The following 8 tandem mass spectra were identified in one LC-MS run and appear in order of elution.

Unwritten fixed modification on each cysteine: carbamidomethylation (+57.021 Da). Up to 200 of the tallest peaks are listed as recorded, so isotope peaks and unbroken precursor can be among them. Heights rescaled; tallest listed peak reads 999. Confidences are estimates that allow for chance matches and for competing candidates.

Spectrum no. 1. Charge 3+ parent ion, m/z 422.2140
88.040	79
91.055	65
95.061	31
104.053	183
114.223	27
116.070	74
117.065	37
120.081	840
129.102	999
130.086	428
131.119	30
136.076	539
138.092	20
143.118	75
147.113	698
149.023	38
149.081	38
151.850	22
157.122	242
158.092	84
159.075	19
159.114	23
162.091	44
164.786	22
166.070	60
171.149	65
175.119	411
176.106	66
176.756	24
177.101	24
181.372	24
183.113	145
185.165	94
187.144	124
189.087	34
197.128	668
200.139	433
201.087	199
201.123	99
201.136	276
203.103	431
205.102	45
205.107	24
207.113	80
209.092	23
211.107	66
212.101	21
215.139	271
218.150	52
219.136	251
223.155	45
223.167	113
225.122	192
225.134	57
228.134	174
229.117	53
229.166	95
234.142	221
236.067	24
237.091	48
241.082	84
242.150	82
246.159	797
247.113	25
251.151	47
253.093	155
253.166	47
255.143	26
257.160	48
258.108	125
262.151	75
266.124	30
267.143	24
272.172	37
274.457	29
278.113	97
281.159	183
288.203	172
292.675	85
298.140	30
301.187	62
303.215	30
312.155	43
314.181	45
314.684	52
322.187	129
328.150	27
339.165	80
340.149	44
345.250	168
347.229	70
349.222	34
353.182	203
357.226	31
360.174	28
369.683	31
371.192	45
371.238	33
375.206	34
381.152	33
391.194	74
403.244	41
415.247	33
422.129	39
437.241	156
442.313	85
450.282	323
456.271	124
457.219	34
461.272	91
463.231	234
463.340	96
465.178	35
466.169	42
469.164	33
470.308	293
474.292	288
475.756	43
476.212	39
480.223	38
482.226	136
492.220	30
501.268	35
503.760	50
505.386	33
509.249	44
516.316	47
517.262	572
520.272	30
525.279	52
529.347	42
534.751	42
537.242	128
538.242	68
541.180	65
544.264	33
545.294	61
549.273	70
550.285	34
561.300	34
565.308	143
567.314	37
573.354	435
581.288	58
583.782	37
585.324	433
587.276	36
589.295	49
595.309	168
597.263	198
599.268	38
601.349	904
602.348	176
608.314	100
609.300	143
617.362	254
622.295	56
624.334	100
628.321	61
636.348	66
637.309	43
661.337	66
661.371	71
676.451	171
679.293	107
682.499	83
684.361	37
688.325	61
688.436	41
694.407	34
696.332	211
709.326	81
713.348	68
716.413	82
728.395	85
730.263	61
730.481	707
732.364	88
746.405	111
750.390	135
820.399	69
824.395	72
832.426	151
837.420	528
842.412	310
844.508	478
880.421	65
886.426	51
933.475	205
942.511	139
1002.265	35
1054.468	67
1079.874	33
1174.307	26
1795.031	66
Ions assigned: 147.11 y1, 303.22 y2, 450.28 y3, 565.31 y4, 636.35 y5, 750.39 y6, 837.42 y7, 475.76 y8^2, 201.09 b2, 129.10 y1-18, 130.09 y1-17, 820.40 y7-17, 933.48 y8-17, 88.04 imm. D, 120.08 imm. F
Best hit: AENLSNADFRK, probability 99%
Stretches of unproven order: A1-E2

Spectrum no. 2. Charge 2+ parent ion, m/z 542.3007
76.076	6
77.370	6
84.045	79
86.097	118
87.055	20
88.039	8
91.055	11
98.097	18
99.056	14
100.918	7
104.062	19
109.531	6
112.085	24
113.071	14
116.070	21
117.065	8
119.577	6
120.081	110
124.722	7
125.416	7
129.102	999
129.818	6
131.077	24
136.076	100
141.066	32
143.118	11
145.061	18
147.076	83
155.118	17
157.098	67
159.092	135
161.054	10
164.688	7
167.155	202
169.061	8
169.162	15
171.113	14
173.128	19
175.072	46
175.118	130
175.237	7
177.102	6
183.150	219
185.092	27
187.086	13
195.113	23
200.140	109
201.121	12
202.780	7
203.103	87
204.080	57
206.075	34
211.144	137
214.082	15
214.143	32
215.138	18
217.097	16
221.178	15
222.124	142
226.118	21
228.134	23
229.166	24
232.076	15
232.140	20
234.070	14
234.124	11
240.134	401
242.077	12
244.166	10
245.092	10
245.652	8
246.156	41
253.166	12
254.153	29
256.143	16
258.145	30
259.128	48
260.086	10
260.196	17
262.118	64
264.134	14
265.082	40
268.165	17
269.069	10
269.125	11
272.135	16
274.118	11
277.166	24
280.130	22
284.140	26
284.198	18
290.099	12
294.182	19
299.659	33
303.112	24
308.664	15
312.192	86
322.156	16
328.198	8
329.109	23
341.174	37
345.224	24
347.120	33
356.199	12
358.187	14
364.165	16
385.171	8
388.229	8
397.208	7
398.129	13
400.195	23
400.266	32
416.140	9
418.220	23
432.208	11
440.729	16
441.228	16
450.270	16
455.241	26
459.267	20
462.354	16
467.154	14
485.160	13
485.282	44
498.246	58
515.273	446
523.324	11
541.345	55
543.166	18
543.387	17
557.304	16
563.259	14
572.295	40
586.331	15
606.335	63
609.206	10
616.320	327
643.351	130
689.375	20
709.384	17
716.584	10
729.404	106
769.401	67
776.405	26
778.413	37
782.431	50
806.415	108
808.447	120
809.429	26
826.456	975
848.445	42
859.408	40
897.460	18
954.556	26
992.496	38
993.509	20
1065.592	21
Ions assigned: 175.12 y1, 232.14 y2, 418.22 y3, 515.27 y4, 616.32 y5, 308.66 y5^2, 729.40 y6, 826.46 y7, 954.56 y8, 258.15 b2, 455.24 b8^2, 498.25 y4-17, 299.66 y5-18^2, 356.20 y6-18^2, 808.45 y7-18, 809.43 y7-17, 240.13 b2-18, 450.27 b4-18, 183.15 internal-PL-28, 211.14 internal-PL, 215.14 internal-LT, 256.14 internal-PW-28, 284.14 internal-PW, 294.18 internal-PLT-18, 312.19 internal-PLT, 84.05 imm. E-18, 86.10 imm. L/I, 159.09 imm. W
Best hit: EKPLTPWGR, probability 99%
Stretches of unproven order: none

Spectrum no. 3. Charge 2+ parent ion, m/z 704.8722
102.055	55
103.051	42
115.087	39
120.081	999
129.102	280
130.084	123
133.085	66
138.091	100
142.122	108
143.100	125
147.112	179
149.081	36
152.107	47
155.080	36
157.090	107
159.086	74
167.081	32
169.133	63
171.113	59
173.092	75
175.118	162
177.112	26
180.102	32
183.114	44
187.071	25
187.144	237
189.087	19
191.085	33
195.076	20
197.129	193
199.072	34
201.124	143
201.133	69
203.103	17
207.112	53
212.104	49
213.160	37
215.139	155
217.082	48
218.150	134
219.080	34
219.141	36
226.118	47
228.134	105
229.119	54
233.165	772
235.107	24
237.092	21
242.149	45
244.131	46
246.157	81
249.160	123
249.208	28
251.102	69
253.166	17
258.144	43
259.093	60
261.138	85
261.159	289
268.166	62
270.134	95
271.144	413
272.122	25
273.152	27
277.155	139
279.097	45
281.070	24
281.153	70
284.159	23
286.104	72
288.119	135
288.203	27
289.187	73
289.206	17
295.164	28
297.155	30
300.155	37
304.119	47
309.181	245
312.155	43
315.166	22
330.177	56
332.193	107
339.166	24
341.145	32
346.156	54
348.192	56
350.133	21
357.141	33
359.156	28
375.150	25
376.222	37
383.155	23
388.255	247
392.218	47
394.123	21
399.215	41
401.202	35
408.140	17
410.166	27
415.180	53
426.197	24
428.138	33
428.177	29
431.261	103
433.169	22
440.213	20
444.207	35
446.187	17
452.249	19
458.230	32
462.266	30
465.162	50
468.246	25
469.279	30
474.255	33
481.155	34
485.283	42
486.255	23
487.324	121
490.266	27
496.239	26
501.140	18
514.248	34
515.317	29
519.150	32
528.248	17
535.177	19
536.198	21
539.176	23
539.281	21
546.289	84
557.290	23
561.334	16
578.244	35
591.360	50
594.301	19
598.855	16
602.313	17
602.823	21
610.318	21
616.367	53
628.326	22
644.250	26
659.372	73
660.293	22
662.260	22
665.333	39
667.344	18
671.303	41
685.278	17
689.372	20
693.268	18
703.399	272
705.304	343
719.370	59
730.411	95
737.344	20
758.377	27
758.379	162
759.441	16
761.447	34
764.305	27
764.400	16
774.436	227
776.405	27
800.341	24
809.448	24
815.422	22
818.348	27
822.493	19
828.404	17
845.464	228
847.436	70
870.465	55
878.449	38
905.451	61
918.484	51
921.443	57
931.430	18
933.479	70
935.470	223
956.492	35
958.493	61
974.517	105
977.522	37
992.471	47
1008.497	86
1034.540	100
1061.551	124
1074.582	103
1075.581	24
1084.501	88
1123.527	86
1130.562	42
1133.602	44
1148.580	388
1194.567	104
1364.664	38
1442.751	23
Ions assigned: 147.11 y1, 218.15 y2, 388.26 y4, 487.32 y5, 616.37 y6, 774.44 y8, 974.52 y10, 1061.55 y11, 1148.58 y12, 261.16 b2, 348.19 b3, 129.10 y1-18, 130.08 y1-17, 201.12 y2-17, 1130.56 y12-18, 330.18 b3-18, 233.17 a2, 242.15 internal-GIA, 272.12 internal-EAA, 288.12 internal-SEA, 359.16 internal-SEAA, 375.15 internal-SSEA, 102.06 imm. E, 120.08 imm. F
Best hit: FLSSEAASEVGIAK, probability 99%
Stretches of unproven order: F1-L2, E5-A6, A7-S8, G11-I12
Another precursor seems to contribute: LTADYDALDVANK/2 at m/z 704.85, with 215.14 b2, 332.19 y3, 401.20 b4, 431.26 y4, 546.29 y5, 659.37 y6, 730.41 y7, 1008.50 y9, 1123.53 y10, 1194.57 y11

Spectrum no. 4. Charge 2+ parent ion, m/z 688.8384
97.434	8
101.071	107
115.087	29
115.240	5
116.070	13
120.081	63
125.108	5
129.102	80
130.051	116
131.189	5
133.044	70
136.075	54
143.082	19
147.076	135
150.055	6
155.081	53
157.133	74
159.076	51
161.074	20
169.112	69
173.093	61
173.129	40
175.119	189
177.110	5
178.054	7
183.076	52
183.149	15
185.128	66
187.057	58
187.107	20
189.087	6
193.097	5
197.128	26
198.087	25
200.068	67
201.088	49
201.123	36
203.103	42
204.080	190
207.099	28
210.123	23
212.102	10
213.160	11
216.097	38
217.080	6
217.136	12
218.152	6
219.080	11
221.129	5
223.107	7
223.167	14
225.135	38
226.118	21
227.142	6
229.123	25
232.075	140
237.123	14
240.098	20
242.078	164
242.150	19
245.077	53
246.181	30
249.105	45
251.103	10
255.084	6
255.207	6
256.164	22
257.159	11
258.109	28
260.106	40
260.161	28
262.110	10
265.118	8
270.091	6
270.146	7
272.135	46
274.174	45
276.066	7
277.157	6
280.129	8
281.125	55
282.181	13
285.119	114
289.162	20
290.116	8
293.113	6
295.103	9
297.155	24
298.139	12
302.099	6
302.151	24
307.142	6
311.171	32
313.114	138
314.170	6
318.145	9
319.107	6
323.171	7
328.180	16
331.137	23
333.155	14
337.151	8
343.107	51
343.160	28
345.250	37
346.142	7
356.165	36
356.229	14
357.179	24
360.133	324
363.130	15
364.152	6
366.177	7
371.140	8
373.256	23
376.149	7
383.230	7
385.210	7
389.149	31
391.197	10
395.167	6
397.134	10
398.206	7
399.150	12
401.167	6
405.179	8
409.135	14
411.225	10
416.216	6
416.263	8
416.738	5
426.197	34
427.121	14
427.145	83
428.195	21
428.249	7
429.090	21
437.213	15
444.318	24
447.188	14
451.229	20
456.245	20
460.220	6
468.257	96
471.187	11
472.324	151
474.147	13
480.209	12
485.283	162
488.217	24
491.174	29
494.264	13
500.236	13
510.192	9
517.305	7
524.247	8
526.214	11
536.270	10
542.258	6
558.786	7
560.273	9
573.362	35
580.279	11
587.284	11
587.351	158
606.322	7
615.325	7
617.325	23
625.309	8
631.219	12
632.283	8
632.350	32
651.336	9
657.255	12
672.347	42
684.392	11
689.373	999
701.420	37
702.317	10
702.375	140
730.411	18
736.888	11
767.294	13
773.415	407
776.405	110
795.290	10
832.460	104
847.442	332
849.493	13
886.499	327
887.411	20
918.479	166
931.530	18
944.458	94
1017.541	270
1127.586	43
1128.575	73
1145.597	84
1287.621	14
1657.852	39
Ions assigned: 175.12 y1, 373.26 y3, 472.32 y4, 587.35 y5, 702.38 y6, 773.42 y7, 886.50 y8, 1017.54 y9, 1145.60 y10, 232.08 b2, 360.13 b3, 491.17 b4, 257.16 y2-17, 356.23 y3-17, 1127.59 y10-18, 1128.58 y10-17, 343.11 b3-17, 474.15 b4-17, 133.04 a1, 204.08 a2, 302.10 internal-ADD, 314.17 internal-DVV, 401.17 internal-ADDV, 101.07 imm. Q
Best hit: CAQMLADDVVVR, probability 99%
Stretches of unproven order: C1-A2

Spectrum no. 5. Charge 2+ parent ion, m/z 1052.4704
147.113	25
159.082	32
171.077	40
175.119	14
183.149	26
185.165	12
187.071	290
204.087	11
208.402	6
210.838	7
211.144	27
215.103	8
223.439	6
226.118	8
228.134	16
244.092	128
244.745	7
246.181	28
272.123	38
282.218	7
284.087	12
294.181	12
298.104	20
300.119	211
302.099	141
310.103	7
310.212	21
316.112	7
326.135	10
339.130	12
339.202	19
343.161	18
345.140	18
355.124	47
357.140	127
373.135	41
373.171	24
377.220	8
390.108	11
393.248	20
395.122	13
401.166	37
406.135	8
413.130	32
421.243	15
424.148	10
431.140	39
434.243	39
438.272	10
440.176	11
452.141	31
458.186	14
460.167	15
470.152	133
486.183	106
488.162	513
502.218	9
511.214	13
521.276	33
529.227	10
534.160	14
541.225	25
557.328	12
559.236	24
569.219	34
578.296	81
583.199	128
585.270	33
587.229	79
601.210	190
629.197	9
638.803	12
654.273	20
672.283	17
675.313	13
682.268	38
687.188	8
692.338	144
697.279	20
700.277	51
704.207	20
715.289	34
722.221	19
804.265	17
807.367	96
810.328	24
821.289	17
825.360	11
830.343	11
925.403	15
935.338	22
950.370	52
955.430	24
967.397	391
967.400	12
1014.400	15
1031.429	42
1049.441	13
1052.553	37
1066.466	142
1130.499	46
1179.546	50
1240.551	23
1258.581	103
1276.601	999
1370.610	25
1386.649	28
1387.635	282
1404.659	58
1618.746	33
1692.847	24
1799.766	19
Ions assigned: 147.11 y1, 246.18 y2, 377.22 y3, 434.24 y4, 521.28 y5, 578.30 y6, 692.34 y7, 807.37 y8, 967.40 y9, 1066.47 y10, 1179.55 y11, 1276.60 y12, 638.80 y12^2, 1404.66 y13, 1618.75 y15, 171.08 b2, 300.12 b3, 357.14 b4, 486.18 b5, 601.21 b6, 700.28 b7, 675.31 y7-17, 950.37 y9-17, 1049.44 y10-17, 1258.58 y12-18, 1386.65 y13-18, 1387.64 y13-17, 339.13 b4-18, 583.20 b6-18, 682.27 b7-18, 810.33 b8-18, 272.12 a3, 458.19 a5, 672.28 a7, 183.15 internal-PL-28, 187.07 internal-GE, 211.14 internal-PL, 215.10 internal-DV, 226.12 internal-QP, 228.13 internal-VQ, 244.09 internal-GEG, 284.09 internal-GED-18, 298.10 internal-EGE-18, 302.10 internal-GED, 310.21 internal-PLV, 316.11 internal-EGE, 339.20 internal-QPL, 343.16 internal-DVQ, 373.14 internal-GEGE, 390.11 internal-CDN, 401.17 internal-GEDV, 431.14 internal-EGED, 438.27 internal-VQPL, 585.27 internal-PLVCD
Best hit: [+42.0106]-AGEGEDVQPLVCDNGSGMVK, probability 99%
Stretches of unproven order: A1-G2

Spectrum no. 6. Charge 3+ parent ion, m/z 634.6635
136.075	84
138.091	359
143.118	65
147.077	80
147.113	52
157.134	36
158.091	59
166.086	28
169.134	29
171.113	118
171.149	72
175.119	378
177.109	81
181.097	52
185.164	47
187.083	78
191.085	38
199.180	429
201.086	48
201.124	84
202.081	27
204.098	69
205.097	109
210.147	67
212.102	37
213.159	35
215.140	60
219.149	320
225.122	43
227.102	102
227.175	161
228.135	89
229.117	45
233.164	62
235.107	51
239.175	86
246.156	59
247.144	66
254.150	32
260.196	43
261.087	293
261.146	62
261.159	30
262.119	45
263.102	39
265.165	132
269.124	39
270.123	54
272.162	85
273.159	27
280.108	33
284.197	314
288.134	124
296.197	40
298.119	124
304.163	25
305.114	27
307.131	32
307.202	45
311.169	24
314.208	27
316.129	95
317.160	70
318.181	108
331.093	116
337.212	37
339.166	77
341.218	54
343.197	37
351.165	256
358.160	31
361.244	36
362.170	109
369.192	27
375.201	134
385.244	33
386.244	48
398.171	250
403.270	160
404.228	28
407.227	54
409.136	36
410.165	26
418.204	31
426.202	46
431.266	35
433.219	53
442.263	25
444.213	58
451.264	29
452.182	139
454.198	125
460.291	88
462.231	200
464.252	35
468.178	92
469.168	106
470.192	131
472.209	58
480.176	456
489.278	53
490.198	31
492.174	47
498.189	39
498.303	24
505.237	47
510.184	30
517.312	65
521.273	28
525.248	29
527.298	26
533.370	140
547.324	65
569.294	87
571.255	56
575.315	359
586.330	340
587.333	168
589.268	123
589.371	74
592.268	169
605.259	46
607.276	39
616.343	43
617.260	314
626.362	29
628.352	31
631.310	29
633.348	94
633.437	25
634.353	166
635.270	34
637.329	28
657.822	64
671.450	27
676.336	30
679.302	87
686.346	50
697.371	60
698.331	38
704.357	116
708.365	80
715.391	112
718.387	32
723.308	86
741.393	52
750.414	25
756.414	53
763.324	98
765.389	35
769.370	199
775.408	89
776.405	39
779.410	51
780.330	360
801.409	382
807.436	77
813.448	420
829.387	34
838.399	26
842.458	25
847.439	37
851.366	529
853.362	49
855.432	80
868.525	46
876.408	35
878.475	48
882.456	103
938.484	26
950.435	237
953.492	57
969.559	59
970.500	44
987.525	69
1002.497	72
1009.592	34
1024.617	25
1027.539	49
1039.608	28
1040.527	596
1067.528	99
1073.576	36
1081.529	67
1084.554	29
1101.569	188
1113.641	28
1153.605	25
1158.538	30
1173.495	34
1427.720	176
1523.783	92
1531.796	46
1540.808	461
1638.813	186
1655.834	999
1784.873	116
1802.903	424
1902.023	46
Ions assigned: 175.12 y1, 304.16 y2, 375.20 y3, 462.23 y4, 575.32 y5, 704.36 y6, 801.41 y7, 1158.54 y10, 657.82 y11^2, 1427.72 y12, 1540.81 y13, 1655.83 y14, 1802.90 y15, 247.14 b2, 362.17 b3, 987.53 b8, 1101.57 b9, 158.09 y1-17, 686.35 y6-18, 571.26 y10-17^2, 1523.78 y13-17, 1638.81 y14-17, 970.50 b8-17, 855.43 b15-18^2, 219.15 a2, 1073.58 a9, 254.15 internal-LSA-18, 272.16 internal-LSA, 498.30 internal-DILR
Best hit: VFDILRENNPELSAER, probability 99%
Stretches of unproven order: E7-N8

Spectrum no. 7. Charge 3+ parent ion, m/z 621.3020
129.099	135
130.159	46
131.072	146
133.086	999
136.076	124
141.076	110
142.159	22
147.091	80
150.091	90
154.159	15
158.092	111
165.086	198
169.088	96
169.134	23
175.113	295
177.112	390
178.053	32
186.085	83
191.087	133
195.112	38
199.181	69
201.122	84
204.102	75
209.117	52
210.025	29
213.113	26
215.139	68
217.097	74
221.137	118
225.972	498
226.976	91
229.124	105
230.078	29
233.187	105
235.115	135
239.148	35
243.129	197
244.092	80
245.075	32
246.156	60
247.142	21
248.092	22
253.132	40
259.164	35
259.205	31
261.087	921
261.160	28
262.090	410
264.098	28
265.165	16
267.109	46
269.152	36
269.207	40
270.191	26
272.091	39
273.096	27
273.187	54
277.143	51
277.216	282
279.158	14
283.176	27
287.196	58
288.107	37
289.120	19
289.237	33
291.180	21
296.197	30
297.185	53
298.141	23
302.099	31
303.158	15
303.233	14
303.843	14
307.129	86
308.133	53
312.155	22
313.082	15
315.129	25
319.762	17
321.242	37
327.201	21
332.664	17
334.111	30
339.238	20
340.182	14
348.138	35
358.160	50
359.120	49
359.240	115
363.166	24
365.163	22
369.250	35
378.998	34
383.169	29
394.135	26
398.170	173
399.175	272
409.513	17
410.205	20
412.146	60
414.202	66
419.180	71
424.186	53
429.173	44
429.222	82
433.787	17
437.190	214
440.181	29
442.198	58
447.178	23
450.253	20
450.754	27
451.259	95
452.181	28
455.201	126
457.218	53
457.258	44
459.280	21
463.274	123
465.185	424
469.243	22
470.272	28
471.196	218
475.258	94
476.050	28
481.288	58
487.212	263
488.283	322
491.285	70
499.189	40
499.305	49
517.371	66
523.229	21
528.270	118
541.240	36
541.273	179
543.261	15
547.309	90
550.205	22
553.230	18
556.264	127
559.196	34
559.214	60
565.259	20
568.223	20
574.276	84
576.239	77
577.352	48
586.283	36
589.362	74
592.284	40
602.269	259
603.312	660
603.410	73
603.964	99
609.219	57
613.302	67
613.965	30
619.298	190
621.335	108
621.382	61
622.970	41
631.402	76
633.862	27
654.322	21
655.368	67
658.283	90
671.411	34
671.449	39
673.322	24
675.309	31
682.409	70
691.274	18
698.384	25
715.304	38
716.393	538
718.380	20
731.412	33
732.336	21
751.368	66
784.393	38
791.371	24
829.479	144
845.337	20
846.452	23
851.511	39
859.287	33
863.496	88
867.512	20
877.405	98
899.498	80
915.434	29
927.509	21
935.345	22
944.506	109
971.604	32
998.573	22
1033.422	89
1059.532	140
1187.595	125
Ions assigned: 246.16 y2, 359.24 y3, 488.28 y4, 603.31 y5, 716.39 y6, 829.48 y7, 944.51 y8, 1059.53 y9, 1187.60 y11, 186.09 b2, 429.17 b5, 576.24 b6, 675.31 b7, 732.34 b8, 1033.42 b11, 470.27 y4-18, 586.28 y5-17, 698.38 y6-18, 412.15 b5-17, 559.21 b6-17, 658.28 b7-17, 715.30 b8-17, 158.09 a2, 244.09 internal-GAD, 302.10 internal-ADD, 315.13 internal-AGAD, 358.16 internal-IDE, 359.12 internal-GADD
Best hit: NAGADFVGADDLIDEIAR, probability 99%
Stretches of unproven order: N1-A2, G3-D5, A17-R18

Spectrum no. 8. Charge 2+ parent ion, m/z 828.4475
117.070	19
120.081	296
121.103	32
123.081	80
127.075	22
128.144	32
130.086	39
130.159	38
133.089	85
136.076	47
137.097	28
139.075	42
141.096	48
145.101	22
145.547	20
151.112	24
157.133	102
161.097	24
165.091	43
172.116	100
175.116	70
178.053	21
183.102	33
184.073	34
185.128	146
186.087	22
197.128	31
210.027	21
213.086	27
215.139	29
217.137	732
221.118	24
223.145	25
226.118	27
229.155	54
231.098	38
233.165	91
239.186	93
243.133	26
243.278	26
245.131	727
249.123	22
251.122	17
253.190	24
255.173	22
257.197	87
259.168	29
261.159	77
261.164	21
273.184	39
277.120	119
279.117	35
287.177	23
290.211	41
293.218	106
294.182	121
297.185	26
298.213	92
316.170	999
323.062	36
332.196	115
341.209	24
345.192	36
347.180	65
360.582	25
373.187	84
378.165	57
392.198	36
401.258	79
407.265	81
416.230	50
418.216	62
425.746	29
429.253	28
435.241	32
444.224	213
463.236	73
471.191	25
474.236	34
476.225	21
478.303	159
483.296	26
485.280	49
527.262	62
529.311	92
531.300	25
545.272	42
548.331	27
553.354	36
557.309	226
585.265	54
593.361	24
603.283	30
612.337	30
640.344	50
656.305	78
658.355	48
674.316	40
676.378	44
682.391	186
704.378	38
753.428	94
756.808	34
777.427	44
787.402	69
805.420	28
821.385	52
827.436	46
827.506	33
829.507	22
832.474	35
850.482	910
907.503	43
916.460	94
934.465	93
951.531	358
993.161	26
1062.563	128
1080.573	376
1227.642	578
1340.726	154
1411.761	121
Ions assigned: 294.18 y2, 407.27 y3, 478.30 y4, 682.39 y6, 753.43 y7, 850.48 y8, 425.75 y8^2, 951.53 y9, 1080.57 y10, 1227.64 y11, 1340.73 y12, 1411.76 y13, 245.13 b2, 316.17 b3, 429.25 b4, 130.09 y1-17, 1062.56 y10-18, 217.14 a2, 401.26 a4, 157.13 internal-LA-28, 185.13 internal-LA, 213.09 internal-ET-18, 226.12 internal-PAG, 231.10 internal-ET, 233.17 internal-LF-28, 249.12 internal-FE-28, 261.16 internal-LF, 277.12 internal-FE, 298.21 internal-LAL, 332.20 internal-ALF, 373.19 internal-PAGF, 378.17 internal-FET, 444.22 internal-PAGFA, 557.31 internal-PAGFAL, 120.08 imm. F
Best hit: MLALFETPAGFALFK, probability 99%
Stretches of unproven order: M1-L2, G10-F11, F14-K15

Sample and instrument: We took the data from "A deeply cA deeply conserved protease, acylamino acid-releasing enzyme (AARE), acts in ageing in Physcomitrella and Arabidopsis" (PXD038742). Proteolysis was carried out with trypsin. The instrument used was Q Exactive.